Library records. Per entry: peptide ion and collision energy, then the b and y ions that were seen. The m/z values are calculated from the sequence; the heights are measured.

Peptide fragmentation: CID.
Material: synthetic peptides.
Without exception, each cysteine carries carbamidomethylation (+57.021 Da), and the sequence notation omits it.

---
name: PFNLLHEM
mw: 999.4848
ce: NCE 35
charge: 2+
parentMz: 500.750
mz_array: [150.058, 245.128, 279.101, 359.171, 361.703, 416.160, 426.224, 452.223, 472.255, 529.244, 585.340, 642.328, 722.398, 756.371, 851.441, 903.439]
intensity_array: [30, 260, 50, 230, 190, 380, 999, 30, 250, 280, 110, 210, 300, 839, 60, 200]
label: ["y1", "b2", "y2", "b3", "b6²⁺", "y3", "b7²⁺", "y7²⁺", "b4", "y4", "b5", "y5", "b6", "y6", "b7", "y7"]

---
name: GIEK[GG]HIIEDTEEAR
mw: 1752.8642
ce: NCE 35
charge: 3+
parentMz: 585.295
mz_array: [171.113, 175.119, 246.156, 300.155, 303.148, 340.180, 360.662, 375.199, 396.722, 425.183, 453.264, 481.725, 504.241, 517.785, 538.267, 542.293, 575.299, 605.289, 606.796, 625.822, 679.352, 690.344, 720.316, 727.865, 754.865, 790.384, 792.436, 849.358, 905.520, 962.443, 1034.563, 1075.527, 1212.585]
intensity_array: [30, 20, 140, 20, 20, 10, 10, 170, 80, 50, 629, 90, 380, 460, 30, 50, 260, 260, 170, 290, 90, 90, 400, 360, 140, 40, 999, 619, 100, 110, 30, 10, 10]
label: ["b2", "y1", "y2", "b3", "y5²⁺", "b5²⁺", "y6²⁺", "y3", "b6²⁺", "y7²⁺", "b7²⁺", "y8²⁺", "y4", "b8²⁺", "y9²⁺", "b4", "b9²⁺", "y5", "y10²⁺", "b10²⁺", "b5", "b11²⁺", "y6", "y11²⁺", "b12²⁺", "b13²⁺", "b6", "y7", "b7", "y8", "b8", "y9", "y10"]

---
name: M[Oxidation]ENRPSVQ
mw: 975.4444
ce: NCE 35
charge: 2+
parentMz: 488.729
mz_array: [147.076, 246.145, 277.085, 391.128, 415.695, 430.230, 547.229, 586.331, 644.282, 700.374, 731.314, 829.416, 830.383]
intensity_array: [230, 90, 100, 70, 120, 500, 490, 100, 20, 300, 130, 30, 999]
label: ["y1", "y2", "b2", "b3", "b7²⁺", "y4", "b4", "y5", "b5", "y6", "b6", "y7", "b7"]

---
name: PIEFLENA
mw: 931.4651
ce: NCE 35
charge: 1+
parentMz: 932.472
mz_array: [333.140, 340.187, 446.225, 487.255, 593.293, 600.339, 722.336, 729.382, 835.420, 843.425]
intensity_array: [20, 150, 10, 430, 130, 440, 70, 999, 30, 529]
label: ["y3", "b3", "y4", "b4", "y5", "b5", "y6", "b6", "y7", "b7"]

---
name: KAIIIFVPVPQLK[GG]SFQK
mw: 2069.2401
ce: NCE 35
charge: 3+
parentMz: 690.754
mz_array: [393.268, 422.240, 426.307, 432.751, 441.794, 491.328, 509.272, 539.392, 545.306, 594.840, 603.884, 643.367, 660.426, 751.410, 766.435, 781.495, 785.528, 822.977, 825.011, 864.494, 879.519, 882.581, 898.545, 936.061, 962.575, 971.580, 981.650, 992.552, 1089.605, 1206.761, 1285.726]
intensity_array: [30, 20, 30, 20, 90, 20, 80, 60, 999, 10, 20, 140, 40, 100, 40, 40, 340, 20, 10, 90, 20, 20, 10, 30, 60, 40, 420, 40, 260, 10, 50]
label: ["b7²⁺", "y3", "b4", "y6²⁺", "b8²⁺", "b9²⁺", "y4", "b5", "y8²⁺", "y9²⁺", "b11²⁺", "y10²⁺", "b12²⁺", "y5", "y12²⁺", "b13²⁺", "b7", "y13²⁺", "b14²⁺", "y6", "y14²⁺", "b8", "b15²⁺", "y15²⁺", "b16²⁺", "y16²⁺", "b9", "y7", "y8", "b11", "y10"]

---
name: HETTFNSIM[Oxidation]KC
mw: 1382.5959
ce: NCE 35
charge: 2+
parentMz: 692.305
mz_array: [267.109, 307.143, 368.156, 454.179, 539.237, 559.254, 567.263, 603.285, 616.273, 654.295, 730.315, 768.338, 817.348, 915.406, 930.432, 1016.454, 1077.467, 1117.502, 1205.562, 1246.544]
intensity_array: [523, 333, 143, 333, 95, 95, 95, 143, 190, 238, 333, 190, 238, 143, 523, 380, 761, 999, 238, 285]
label: ["b2", "y2", "b3", "y3", "b9²⁺", "y9²⁺", "y4", "b10²⁺", "b5", "y5", "b6", "y6", "b7", "y7", "b8", "y8", "b9", "y9", "b10", "y10"]

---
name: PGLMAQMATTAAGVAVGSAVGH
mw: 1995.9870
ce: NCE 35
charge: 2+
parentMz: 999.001
mz_array: [312.167, 383.204, 399.206, 462.749, 470.236, 527.257, 598.302, 599.315, 626.326, 634.833, 697.363, 700.354, 729.342, 764.383, 796.431, 799.901, 800.379, 853.453, 865.422, 901.427, 924.490, 950.474, 1002.475, 1073.512, 1096.575, 1144.549, 1197.622, 1201.570, 1268.659, 1300.639, 1371.676, 1399.700, 1470.744, 1527.766, 1598.796, 1614.798, 1685.835, 1729.836, 1784.903, 1841.925, 1842.920]
intensity_array: [50, 60, 100, 10, 220, 460, 280, 110, 310, 20, 869, 20, 280, 50, 180, 20, 320, 999, 20, 190, 869, 20, 40, 200, 529, 330, 699, 140, 629, 360, 160, 370, 200, 150, 130, 20, 20, 20, 80, 40, 50]
label: ["y3", "y4", "b4", "y11²⁺", "y5", "y6", "b6", "y14²⁺", "y7", "y15²⁺", "y8", "y16²⁺", "b7", "y17²⁺", "y9", "y18²⁺", "b8", "y10", "y19²⁺", "b9", "y11", "y21²⁺", "b10", "b11", "y13", "b12", "y14", "b13", "y15", "b14", "b15", "y16", "b16", "b17", "y18", "b18", "b19", "y19", "b20", "b21", "y20"]